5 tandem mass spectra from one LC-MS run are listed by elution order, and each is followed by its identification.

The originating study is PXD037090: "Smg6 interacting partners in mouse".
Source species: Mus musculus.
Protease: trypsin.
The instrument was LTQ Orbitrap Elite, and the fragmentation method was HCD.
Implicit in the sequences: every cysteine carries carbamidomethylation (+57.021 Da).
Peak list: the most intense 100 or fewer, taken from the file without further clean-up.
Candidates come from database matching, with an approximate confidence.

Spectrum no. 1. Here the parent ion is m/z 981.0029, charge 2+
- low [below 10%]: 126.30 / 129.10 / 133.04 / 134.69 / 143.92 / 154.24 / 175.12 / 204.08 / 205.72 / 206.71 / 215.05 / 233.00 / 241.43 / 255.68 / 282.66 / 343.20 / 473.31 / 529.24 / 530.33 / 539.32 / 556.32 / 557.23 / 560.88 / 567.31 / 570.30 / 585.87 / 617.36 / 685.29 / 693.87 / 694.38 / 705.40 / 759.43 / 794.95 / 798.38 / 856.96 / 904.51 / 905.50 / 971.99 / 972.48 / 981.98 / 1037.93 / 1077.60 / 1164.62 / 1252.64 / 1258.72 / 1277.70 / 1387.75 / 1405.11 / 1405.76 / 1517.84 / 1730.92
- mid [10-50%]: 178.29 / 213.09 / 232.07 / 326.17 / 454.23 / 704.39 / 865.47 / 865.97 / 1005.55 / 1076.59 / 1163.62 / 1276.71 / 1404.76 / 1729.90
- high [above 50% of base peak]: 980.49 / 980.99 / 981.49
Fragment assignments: 1163.62 is y12 | 865.47 is y17++ | 1276.71 is y13 | 454.23 is int PDLQ | 865.97 is y17++ iso1 | 1404.76 is y14 | 1076.59 is y11 | 232.07 is b2 | 704.39 is y7 | 1005.55 is y10 | 213.09 is int PD | 326.17 is int PDL | 1164.62 is y12 iso1 | 557.23 is b5 | 129.10 is y1-H2O | 1405.76 is y14 iso1 | 1387.75 is y14-NH3 | 971.99 is parent-H2O++ | 530.33 is y5 | 1277.70 is y13 iso1 | 617.36 is y6 | 904.51 is y9 | 567.31 is int PDLQL | 1517.84 is y15 | 972.48 is parent-NH3++ | 856.96 is y17-NH3++ | 685.29 is b6 | 798.38 is b7 | 759.43 is y15++ | 473.31 is y4 | 204.08 is a2 | 694.38 is y14-NH3++ | 705.40 is y7 iso1 | 529.24 is a5 | 133.04 is imm(C(cam))
Best candidate: ACPDLQLSATSISSGPTKK
How sure: 99%
Could also be: nothing close
Mods: only the fixed ones
Share of listed intensity explained: 51%
Bond coverage: 12 of 18
From protein: Pericentriolar material 1 protein (Pcm1, Q9R0L6)
Protein positions: 767-785
Residues whose order the peaks leave open: A1-C2, P3-D4, S11-I12, P16-K19

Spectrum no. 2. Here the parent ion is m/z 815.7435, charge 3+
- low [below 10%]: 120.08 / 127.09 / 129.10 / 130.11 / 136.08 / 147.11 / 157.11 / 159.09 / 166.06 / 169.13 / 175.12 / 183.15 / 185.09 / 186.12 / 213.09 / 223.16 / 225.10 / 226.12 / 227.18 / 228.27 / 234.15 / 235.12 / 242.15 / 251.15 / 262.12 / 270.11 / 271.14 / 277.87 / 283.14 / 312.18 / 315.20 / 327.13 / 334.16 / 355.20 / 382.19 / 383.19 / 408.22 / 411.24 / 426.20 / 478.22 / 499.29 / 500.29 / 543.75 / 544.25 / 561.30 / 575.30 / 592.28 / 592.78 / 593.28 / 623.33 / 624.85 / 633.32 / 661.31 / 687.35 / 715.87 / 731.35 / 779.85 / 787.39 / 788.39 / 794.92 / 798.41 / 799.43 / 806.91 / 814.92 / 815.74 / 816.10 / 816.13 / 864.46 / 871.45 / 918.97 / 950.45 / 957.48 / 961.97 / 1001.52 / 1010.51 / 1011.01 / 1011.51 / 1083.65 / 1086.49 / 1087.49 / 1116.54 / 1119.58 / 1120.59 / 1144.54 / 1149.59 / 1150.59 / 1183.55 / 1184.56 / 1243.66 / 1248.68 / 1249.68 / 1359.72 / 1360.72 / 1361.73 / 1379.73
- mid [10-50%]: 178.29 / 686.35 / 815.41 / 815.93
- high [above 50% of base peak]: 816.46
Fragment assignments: 129.10 is a2 | 1010.51 is y20++ | 1011.01 is y20++ iso1 | 1149.59 is y11 | 1011.51 is y20++ iso2 | 1359.72 is y13 | 1150.59 is y11 iso1 | 120.08 is imm(F) | 270.11 is int GPD | 1001.52 is y20-H2O++ | 1183.55 is b13 | 575.30 is y11++ | 262.12 is int GGF | 592.78 is b13++ iso1 | 592.28 is b13++ | 147.11 is y1 | 1087.49 is b12 iso1 | 426.20 is b5 | 1086.49 is b12 | 1360.72 is y13 iso1 | 327.13 is int GGPD | 593.28 is b13++ iso2 | 1116.54 is y22++ | 1361.73 is y13 iso2 | 623.33 is y12-NH3++ | 543.75 is b12++ | 186.12 is a3 | 283.14 is int GPQ | 408.22 is y4 | 130.11 is a2 iso1
Best candidate: VGGPDPSGPQGHPLPSSQQLTGGFK
How sure: 90%
Could also be: nothing close
Mods: none
Share of listed intensity explained: 15%
Bond coverage: 7 of 24
From protein: Actin-like 11 (Actl11, Q9D5V1)
Protein positions: 7-31
Residues whose order the peaks leave open: V1-G3, P4-D5, P6-H12, P15-T21, G22-F24

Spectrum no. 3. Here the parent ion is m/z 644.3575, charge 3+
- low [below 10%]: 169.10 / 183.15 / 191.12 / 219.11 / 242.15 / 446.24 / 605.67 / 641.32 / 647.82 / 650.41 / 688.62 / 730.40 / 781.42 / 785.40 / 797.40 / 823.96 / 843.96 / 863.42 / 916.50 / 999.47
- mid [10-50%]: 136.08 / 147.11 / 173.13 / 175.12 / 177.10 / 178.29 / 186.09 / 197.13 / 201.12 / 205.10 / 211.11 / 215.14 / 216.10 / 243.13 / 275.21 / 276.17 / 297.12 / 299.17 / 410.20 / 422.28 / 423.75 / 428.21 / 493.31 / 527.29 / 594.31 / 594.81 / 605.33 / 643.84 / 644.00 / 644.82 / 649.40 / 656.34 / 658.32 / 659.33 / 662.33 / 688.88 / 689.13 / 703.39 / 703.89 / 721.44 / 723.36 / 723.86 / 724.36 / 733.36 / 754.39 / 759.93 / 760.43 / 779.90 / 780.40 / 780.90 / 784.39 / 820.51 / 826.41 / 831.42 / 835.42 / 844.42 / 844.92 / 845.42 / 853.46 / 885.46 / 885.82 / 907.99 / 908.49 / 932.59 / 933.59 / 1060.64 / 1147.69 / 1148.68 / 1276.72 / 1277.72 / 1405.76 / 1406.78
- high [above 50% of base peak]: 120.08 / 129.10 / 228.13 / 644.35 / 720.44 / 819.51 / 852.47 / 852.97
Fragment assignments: 852.47 is y17++ | 852.97 is y17++ iso1 | 129.10 is y1-H2O | 720.44 is y7 | 644.35 is parent+++ | 120.08 is imm(F) | 228.13 is b2 | 819.51 is y8 | 649.40 is y6 | 932.59 is y9 | 211.11 is b2-NH3 | 853.46 is y17++ iso2 | 907.99 is y18-NH3++ | 493.31 is y4 | 1147.69 is y11 | 721.44 is y7 iso1 | 1276.72 is y12 | 703.39 is y13++ | 908.49 is y18-NH3++ iso1 | 820.51 is y8 iso1 | 215.14 is int LE-CO | 243.13 is int LE | 784.39 is b8 | 275.21 is y2 | 933.59 is y9 iso1 | 759.93 is y14++ | 147.11 is y1 | 186.09 is int QG | 1405.76 is y13 | 1277.72 is y12 iso1 | 760.43 is y14++ iso1 | 299.17 is int GGAL | 703.89 is y13++ iso1 | 422.28 is y3 | 276.17 is int FK | 1060.64 is y10 | 216.10 is int SQ | 823.96 is y16++ | 785.40 is b8 iso1 | 242.15 is int QL | 219.11 is int AF | 650.41 is y6 iso1 | 843.96 is y17-NH3++ | 191.12 is int AF-CO | 916.50 is y18++ | 999.47 is b10
Best candidate: VQGGALEESQLVAGVAFKK
How sure: 99%
Could also be: nothing close
Mods: none
Share of listed intensity explained: 59%
Bond coverage: 16 of 18
From protein: T-complex protein 1 subunit eta (Cct7, P80313)
Protein positions: 200-218
Residues whose order the peaks leave open: G4-A5, G14-V15

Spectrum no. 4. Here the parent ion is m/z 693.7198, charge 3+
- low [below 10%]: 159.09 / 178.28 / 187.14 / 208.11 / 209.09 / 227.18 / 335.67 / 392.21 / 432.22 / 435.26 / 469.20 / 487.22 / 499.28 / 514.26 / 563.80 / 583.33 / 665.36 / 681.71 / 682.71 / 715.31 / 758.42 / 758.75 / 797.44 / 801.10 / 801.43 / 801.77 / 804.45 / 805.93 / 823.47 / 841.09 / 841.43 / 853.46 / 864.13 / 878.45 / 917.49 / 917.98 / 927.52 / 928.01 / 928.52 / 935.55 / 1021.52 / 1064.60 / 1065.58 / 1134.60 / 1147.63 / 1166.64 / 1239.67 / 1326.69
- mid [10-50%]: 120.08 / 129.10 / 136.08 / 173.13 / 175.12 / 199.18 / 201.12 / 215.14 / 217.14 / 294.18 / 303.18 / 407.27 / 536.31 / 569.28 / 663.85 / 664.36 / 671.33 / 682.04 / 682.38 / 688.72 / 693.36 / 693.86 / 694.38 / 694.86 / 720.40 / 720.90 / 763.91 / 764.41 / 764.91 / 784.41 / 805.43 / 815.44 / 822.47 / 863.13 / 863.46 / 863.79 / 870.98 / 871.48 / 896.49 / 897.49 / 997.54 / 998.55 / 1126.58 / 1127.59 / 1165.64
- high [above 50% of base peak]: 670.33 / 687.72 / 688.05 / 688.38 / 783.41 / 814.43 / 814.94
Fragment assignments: 688.05 is parent-H2O+++ iso1 | 687.72 is parent-H2O+++ | 814.43 is y14++ | 783.41 is y6 | 814.94 is y14++ iso1 | 670.33 is y5 | 688.38 is parent-H2O+++ iso2 | 763.91 is y13++ | 569.28 is y4 | 997.54 is y8 | 1126.58 is y9 | 663.85 is y11++ | 784.41 is y6 iso1 | 764.41 is y13++ iso1 | 896.49 is y7 | 199.18 is int LL-CO | 303.18 is y2 | 815.44 is y14++ iso2 | 720.40 is y12++ | 671.33 is y5 iso1 | 1127.59 is y9 iso1 | 822.47 is b8-H2O | 871.48 is y15++ iso1 | 536.31 is b5-NH3 | 664.36 is y11++ iso1 | 998.55 is y8 iso1 | 764.91 is y13++ iso2 | 805.43 is y14-H2O++ | 688.72 is parent-H2O+++ iso3 | 173.13 is int SL-CO | 175.12 is y1 | 870.98 is y15++ | 215.14 is int LT | 720.90 is y12++ iso1 | 897.49 is y7 iso1 | 201.12 is int SL | 1165.64 is b11-H2O | 927.52 is y16++ | 435.26 is b4-NH3 | 392.21 is y6++ | 563.80 is y9++ | 499.28 is y8++ | 1064.60 is b10-H2O | 187.14 is int LT-CO | 432.22 is y3 | 209.09 is b2-NH3 | 935.55 is b9-H2O | 208.11 is b2-H2O | 1065.58 is b10-NH3 | 928.01 is y16++ iso1 | 805.93 is y14-H2O++ iso1 | 227.18 is int LL | 1326.69 is y11 | 823.47 is b8-H2O iso1 | 928.52 is y16++ iso2 | 1166.64 is b11-H2O iso1 | 1239.67 is y10 | 335.67 is y5++
Best candidate: QPLLTSLSIETILTHEQR
How sure: 99%
Could also be: nothing close
Mods: none
Share of listed intensity explained: 69%
Bond coverage: 16 of 17
From protein: Adenosine deaminase domain-containing protein 2 (Adad2, Q9D5P4)
Protein positions: 172-189
Residues whose order the peaks leave open: Q1-P2
Probable co-eluting peptide: QATGEPMVQGTEESKVQDLDALIDQIHMHLK (5+, m/z 693.15): 487.22 is b5 | 665.36 is y5 | 715.31 is b7 | 1021.52 is y8 | 1134.60 is y9

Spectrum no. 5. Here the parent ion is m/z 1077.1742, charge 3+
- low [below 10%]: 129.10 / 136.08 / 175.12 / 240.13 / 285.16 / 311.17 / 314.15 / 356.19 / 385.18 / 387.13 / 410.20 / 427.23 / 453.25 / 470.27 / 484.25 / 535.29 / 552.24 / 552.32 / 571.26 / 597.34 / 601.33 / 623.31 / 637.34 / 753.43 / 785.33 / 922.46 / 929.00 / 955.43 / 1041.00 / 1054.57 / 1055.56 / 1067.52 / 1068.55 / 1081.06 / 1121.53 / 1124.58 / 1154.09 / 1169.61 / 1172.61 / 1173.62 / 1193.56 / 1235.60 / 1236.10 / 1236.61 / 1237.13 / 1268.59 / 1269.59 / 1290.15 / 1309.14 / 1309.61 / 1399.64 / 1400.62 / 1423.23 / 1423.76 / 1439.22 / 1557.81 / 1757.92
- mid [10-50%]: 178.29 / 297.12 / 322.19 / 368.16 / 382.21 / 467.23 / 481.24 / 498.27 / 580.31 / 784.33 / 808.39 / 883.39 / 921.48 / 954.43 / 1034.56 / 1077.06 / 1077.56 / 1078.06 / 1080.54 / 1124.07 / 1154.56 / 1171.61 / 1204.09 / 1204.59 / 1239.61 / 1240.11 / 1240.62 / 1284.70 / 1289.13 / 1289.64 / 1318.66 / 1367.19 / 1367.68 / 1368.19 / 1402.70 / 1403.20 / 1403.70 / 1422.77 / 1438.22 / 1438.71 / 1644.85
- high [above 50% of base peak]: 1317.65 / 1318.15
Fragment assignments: 954.43 is y8 | 784.33 is y6 | 883.39 is y7 | 1154.56 is y10 | 322.19 is y2 | 175.12 is y1 | 1268.59 is y11 | 1067.52 is y9 | 955.43 is y8 iso1 | 1399.64 is y12 | 1269.59 is y11 iso1 | 785.33 is y6 iso1 | 601.33 is b5 | 552.24 is y4
Best candidate: KMDLIDLEDETIDAEVMNSLAVTMDDFR
How sure: 90%
Could also be: nothing close
Mods: none
Share of listed intensity explained: 9%
Bond coverage: 11 of 27
From protein: Transitional endoplasmic reticulum ATPase (Vcp, Q01853)
Protein positions: 426-453
Residues whose order the peaks leave open: K1-I5, D6-V16, T23-M24